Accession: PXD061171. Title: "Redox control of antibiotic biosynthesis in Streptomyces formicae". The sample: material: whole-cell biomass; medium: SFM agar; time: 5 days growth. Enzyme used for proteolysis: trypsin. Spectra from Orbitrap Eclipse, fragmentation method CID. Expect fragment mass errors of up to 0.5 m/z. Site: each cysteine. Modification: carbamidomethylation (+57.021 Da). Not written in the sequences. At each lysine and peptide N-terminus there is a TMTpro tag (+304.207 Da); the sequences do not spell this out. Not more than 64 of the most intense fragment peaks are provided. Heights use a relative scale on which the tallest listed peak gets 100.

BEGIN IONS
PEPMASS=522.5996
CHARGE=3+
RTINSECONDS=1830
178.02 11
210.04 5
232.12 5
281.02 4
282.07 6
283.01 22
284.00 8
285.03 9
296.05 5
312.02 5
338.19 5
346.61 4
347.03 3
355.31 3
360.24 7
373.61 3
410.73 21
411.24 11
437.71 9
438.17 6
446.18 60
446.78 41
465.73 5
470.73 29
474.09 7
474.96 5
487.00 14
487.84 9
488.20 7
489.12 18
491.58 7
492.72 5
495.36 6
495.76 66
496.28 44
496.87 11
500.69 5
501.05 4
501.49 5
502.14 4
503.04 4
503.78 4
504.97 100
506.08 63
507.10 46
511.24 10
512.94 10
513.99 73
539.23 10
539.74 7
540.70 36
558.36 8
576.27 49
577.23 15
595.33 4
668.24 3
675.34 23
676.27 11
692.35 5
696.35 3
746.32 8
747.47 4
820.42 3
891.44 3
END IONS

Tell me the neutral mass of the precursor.
Result 1564.777 Da; calc: (m/z − 1.00728) × 3.

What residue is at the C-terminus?
That is arginine (R).

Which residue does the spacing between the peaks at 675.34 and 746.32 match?
Gap 70.98: alanine (A), residue mass 71.04.

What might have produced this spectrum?
SDGQQAVSEQGR
P(correct): 99%
Next best: nothing close

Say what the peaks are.
ion	m/z
y2	232.12
y3	360.24
y4	489.12
y5	576.27
y6	675.34
y6++	338.19
y7	746.32
y7++	373.61
y8++	437.71
b4	692.35
b5	820.42
b5++	410.73
b6	891.44
b6++	446.18
b7++	495.76
b8++	539.23
b11++	696.35
y5-H2O	558.36
b7-H2O++	487.00
y5 isotope	577.23
y6 isotope	676.27
y7 isotope	747.47

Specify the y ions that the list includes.
y2, y3, y4, y5, y6, y7 and y8.

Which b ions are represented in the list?
b4, b5, b6, b7, b8 and b11.